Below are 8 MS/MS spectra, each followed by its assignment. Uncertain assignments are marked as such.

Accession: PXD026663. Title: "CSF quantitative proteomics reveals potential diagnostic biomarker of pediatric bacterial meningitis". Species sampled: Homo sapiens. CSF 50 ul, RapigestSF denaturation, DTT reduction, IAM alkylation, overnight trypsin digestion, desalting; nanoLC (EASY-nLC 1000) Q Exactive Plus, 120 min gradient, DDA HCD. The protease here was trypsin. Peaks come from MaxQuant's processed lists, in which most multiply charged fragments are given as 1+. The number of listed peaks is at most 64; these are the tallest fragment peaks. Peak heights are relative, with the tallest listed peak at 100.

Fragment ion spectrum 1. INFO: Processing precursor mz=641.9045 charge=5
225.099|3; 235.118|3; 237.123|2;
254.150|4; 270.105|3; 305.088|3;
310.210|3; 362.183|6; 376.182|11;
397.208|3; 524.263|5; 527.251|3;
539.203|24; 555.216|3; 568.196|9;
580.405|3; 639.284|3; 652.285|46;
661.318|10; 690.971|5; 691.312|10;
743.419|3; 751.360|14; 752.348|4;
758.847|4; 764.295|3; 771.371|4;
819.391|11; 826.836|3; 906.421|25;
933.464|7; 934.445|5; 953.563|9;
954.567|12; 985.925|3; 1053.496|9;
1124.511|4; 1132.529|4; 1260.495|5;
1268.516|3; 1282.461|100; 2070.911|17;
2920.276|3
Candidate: [+57.0215]-C[+57.0215]SPHLVLSALTSDNHGATYAFSGTHYWR (confidence 40%)
Measured neutral mass: 3204.486 Da
Peaks accounted for: 652.285 (b5), 906.421 (y7), 539.203 (b4), 2070.911 (y18), 751.360 (b6), 819.391 (y6), 376.182 (b6^2), 661.318 (y4), 1053.496 (y8), 933.464 (b8-H2O), 690.971 (y18^3), 524.263 (y3), 752.348 (y20^3), 758.847 (y13^2), 1124.511 (y9), 235.118 (internal PH), 305.088 (b2), 270.105 (b4^2), 527.251 (y8^2)

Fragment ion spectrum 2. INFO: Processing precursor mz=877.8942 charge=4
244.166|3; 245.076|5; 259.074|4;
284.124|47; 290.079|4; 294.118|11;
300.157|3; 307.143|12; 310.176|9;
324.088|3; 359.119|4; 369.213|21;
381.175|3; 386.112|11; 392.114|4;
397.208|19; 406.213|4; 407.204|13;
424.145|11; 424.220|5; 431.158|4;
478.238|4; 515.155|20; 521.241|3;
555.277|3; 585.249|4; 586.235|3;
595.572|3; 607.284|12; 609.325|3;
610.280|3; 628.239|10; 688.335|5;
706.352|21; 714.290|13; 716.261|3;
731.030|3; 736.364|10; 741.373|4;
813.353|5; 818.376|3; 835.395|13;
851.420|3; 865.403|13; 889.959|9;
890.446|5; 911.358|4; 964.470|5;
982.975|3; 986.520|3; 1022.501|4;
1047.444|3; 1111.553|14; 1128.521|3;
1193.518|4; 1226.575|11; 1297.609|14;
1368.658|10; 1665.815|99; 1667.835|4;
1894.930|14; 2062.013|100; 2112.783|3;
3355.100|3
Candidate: SH[+15.9949]C[+57.0215]IAEVENDEM[+15.9949]PADLPSLAADFVESKDVC[+57.0215]K (confidence 65%)
Measured neutral mass: 3507.548 Da
Peaks accounted for: 2062.013 (y19), 1665.815 (y15), 284.124 (b5-H2O^2), 369.213 (internal PSLA), 397.208 (internal PADL), 1111.553 (y9), 1297.609 (y11), 714.290 (b6), 865.403 (y7), 307.143 (y2), 1226.575 (y10), 736.364 (y6), 1368.658 (y12), 889.959 (y16^2), 813.353 (b7), 964.470 (y8), 245.076 (internal DE), 359.119 (internal END), 741.373 (y13^2), 1022.501 (y19-H2O^2), 431.158 (internal M[+15.9949]PAD), 406.213 (y3), 585.249 (b5), 392.114 (internal DEM[+15.9949]), 818.376 (y22^3), 982.975 (y18^2), 586.235 (b10^2), 521.241 (y4), 300.157 (internal AEV), 555.277 (internal PSLAAD)

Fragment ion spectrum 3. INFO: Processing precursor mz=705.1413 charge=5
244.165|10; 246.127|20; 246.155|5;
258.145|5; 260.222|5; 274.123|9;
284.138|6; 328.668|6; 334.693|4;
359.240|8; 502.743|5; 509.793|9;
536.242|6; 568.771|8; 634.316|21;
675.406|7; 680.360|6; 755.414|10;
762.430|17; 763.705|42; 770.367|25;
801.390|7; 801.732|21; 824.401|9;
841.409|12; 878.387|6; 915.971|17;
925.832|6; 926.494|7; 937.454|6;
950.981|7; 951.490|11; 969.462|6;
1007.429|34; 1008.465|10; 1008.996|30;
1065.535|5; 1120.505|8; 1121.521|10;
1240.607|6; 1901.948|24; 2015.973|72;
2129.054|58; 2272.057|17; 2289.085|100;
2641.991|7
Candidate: N[+0.9840]LNEKDYELLC[+57.0215]LDGTRKPVEEYANC[+57.0215]HLAR (confidence 55%); alternatively NLN[+0.9840]EKDYELLC[+57.0215]LDGTRKPVEEYANC[+57.0215]HLAR (confidence 30%)
Measured neutral mass: 3520.670 Da
Peaks accounted for (first sequence): 2289.085 (y19), 2015.973 (y17), 2129.054 (y18), 763.705 (y19^3), 1007.429 (b8), 770.367 (y6), 634.316 (y16^3), 246.127 (internal LC[+57.0215]-CO), 2272.057 (y19-NH3), 841.409 (y7), 951.490 (y16^2 13C), 274.123 (internal LC[+57.0215]), 359.240 (y3), 1120.505 (b9), 950.981 (y16^2), 801.390 (y20^3), 878.387 (b7), 328.668 (y5^2), 502.743 (y8^2), 258.145 (internal EK), 246.155 (y2)

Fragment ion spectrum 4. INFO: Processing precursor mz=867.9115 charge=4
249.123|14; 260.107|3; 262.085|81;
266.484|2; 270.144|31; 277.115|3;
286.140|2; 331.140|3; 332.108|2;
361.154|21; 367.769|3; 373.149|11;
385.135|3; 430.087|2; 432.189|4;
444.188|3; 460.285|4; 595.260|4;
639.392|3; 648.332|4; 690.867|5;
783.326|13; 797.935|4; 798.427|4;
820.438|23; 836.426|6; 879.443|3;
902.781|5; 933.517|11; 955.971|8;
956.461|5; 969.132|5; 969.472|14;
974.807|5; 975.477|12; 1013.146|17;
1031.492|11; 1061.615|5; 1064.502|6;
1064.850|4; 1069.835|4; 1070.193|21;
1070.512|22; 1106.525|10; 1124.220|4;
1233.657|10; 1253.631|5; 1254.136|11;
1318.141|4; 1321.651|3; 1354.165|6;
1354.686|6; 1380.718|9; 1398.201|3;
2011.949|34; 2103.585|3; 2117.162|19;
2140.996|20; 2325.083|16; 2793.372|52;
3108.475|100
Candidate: TC[+57.0215]VADESAENC[+57.0215]DKSLH[+57.0215]TLFGDKLC[+57.0215]TVATLR (confidence 40%); alternatively TC[+57.0215]VADESAENC[+57.0215]DK[+57.0215]SLHTLFGDKLC[+57.0215]TVATLR (confidence 25%); alternatively TC[+57.0215]VADESAENC[+57.0215]D[+57.0215]KSLHTLFGDKLC[+57.0215]TVATLR (confidence 10%)
Measured neutral mass: 3467.617 Da
Peaks accounted for (first sequence): 3108.475 (y27), 262.085 (b2), 2793.372 (y24), 820.438 (y7), 361.154 (b3), 2117.162 (y18), 1013.146 (y26^3), 1254.136 (y21^2 13C), 933.517 (y8), 1233.657 (y11), 1380.718 (y12), 902.781 (y23^3), 1253.631 (y21^2), 1061.615 (y9), 974.807 (y25^3), 690.867 (y12^2), 460.285 (y4), 1069.835 (y28^3), 797.935 (y14^2), 1318.141 (y22^2), 432.189 (b4), 331.140 (internal C[+57.0215]VA), 260.107 (internal C[+57.0215]V), 286.140 (internal VAD), 332.108 (internal DES)

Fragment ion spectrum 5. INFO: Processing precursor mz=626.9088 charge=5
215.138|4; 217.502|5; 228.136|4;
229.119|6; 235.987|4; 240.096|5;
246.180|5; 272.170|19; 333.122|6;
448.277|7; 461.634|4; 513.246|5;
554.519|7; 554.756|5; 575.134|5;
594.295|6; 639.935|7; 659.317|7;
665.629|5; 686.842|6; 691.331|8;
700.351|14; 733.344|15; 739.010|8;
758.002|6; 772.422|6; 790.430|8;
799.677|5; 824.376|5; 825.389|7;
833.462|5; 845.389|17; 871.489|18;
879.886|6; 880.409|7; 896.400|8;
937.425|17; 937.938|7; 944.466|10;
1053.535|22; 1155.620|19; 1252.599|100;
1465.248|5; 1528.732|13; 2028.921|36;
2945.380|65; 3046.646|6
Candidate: GKWERPFEVKDTEEEDFHVD[-18.0106]QVTTVK (confidence 30%)
Measured neutral mass: 3129.508 Da
Peaks accounted for: 2945.380 (y24), 1155.620 (y10), 871.489 (y8), 937.425 (y16^2), 700.351 (y12^2), 1528.732 (y13), 691.331 (y12-H2O^2), 659.317 (b16^3), 448.277 (y4), 825.389 (y21^3), 772.422 (y7), 686.842 (b11^2), 246.180 (y2)

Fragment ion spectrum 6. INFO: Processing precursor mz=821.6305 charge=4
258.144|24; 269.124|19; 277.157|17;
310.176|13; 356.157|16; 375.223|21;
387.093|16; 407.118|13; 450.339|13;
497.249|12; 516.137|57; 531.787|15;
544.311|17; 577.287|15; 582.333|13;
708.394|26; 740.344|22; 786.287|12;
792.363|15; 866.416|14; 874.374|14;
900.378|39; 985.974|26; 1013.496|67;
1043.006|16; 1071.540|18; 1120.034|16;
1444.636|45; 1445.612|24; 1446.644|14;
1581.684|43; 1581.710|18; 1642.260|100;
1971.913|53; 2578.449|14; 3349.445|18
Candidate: SLGPNSC[+57.0215]SAN[+0.9840]GPGLYLIHGPNLYC[+57.0215]YSDVEK (confidence 55%); alternatively SLGPNSC[+57.0215]SANGPGLYLIHGPN[+0.9840]LYC[+57.0215]YSDVEK (confidence 10%)
Measured neutral mass: 3282.493 Da
Peaks accounted for (first sequence): 1642.260 (p^2), 1444.636 (y12), 900.378 (y7), 985.974 (y16^2), 258.144 (b3), 740.344 (y6), 375.223 (y3), 269.124 (internal GPN), 1581.710 (y13), 544.311 (internal PGLYL), 356.157 (internal GPNS), 577.287 (y5), 1446.644 (b27-NH3^2), 874.374 (b9)

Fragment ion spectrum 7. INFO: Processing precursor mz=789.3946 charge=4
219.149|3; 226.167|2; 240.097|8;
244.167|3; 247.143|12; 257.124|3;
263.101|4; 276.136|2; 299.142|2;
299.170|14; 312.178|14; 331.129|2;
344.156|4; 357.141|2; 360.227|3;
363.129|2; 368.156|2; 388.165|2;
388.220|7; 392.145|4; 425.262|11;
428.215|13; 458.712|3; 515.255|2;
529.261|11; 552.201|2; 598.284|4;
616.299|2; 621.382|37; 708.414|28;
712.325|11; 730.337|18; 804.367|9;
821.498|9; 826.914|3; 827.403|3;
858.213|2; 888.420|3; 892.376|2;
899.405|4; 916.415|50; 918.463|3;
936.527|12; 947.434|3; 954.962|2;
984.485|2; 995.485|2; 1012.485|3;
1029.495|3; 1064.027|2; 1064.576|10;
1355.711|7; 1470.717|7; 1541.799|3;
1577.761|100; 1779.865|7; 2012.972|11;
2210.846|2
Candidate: [+57.0215]-LQETSNWLLSQQQADGSFQDLSPVIHR (confidence 90%)
Modified residues: carbamidomethylation on the N-terminus; Chemical formula: C137H212N40O46; Bonds covered: 18 of 26; Measured neutral mass: 3153.549 Da
Peaks accounted for: 916.415 (b7), 621.382 (y5), 708.414 (y6), 730.337 (b6), 312.178 (y2), 299.170 (b2), 428.215 (b3), 936.527 (y8), 529.261 (b4), 425.262 (y3), 2012.972 (y18), 712.325 (b6-H2O), 1064.576 (y9), 821.498 (y7), 1470.717 (y13), 1779.865 (y16-H2O), 1355.711 (y12), 344.156 (internal SQQ), 598.284 (b5-H2O), 888.420 (a7), 826.914 (y15-NH3^2), 1029.495 (b8), 257.124 (internal QQ), 1012.485 (b8-NH3), 995.485 (y26^3), 616.299 (b5), 954.962 (y17-NH3^2), 276.136 (internal FQ)

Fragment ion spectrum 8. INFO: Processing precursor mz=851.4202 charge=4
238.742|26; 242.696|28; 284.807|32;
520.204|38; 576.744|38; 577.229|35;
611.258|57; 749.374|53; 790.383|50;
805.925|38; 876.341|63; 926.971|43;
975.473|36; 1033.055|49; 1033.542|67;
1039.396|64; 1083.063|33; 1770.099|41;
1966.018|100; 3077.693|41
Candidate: RM[+15.9949]PC[+57.0215]AEDYLSVVLNQLC[+57.0215]VLH[+57.0215]EKTPVSDR (confidence 15%); alternatively RM[+15.9949]PC[+57.0215]AEDYLSVVLNQLC[+57.0215]VLHEK[+57.0215]TPVSDR (confidence 10%); alternatively RMP[+15.9949]C[+57.0215]AEDYLSVVLNQLC[+57.0215]VLH[+57.0215]EKTPVSDR (confidence 5%); alternatively RM[+15.9949]PC[+57.0215]AEDYLSVVLNQLC[+57.0215]VLHE[+57.0215]KTPVSDR (confidence 5%)
Measured neutral mass: 3401.652 Da
Peaks accounted for (first sequence): 1966.018 (y16), 1039.396 (b8), 876.341 (b7), 611.258 (b10-H2O^2), 749.374 (y12^2), 1033.055 (y17^2), 926.971 (y15^2), 805.925 (y13^2), 576.744 (b9^2), 520.204 (b8^2)